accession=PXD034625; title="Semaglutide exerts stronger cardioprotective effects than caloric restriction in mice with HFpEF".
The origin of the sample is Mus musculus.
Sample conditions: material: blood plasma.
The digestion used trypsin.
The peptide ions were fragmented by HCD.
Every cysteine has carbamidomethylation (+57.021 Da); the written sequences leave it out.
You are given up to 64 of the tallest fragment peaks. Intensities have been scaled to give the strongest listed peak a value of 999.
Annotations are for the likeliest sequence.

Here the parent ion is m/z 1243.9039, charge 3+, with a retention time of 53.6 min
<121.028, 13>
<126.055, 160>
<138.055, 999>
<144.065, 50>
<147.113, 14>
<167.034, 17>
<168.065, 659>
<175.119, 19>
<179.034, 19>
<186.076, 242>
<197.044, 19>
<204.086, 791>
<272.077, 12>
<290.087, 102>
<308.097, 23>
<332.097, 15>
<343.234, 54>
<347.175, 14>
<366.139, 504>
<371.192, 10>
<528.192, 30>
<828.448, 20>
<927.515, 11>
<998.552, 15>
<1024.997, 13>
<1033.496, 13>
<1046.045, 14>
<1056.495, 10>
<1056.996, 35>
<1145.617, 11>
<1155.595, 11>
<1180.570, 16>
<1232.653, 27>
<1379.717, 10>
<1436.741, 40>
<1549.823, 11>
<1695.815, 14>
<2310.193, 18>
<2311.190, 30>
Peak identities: no ion series assigned
Proposed peptides: unknown
Precursor neutral mass: 3728.690 Da